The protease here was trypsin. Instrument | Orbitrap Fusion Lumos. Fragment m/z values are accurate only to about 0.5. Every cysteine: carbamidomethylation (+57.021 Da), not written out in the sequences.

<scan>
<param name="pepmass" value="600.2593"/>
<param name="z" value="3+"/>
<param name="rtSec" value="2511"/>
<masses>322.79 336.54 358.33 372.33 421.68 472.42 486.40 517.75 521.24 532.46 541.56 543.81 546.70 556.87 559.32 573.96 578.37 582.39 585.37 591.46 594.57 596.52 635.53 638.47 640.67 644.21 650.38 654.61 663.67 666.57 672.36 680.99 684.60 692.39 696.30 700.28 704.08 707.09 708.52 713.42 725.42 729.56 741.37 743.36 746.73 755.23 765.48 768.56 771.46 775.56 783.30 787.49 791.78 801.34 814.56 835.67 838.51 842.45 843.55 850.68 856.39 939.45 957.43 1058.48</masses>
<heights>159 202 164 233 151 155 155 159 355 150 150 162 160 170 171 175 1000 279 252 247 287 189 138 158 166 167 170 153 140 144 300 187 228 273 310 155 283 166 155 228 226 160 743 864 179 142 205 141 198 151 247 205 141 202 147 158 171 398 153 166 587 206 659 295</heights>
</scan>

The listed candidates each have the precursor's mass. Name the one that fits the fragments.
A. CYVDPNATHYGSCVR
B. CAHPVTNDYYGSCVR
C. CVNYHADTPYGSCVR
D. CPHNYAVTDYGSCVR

Candidate D: CPHNYAVTDYGSCVR.

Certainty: almost certain
Explained peaks:
578.37 → y5+
743.36 → b6+
741.37 → y6+
957.43 → y8+
856.39 → y7+
842.45 → b7+
521.24 → y4+
672.36 → b5+
1058.48 → b9+
594.57 → p-H2O+++
372.33 → b6++
771.46 → y13++
472.42 → b8++
843.55 → b7+ 13C
421.68 → b7++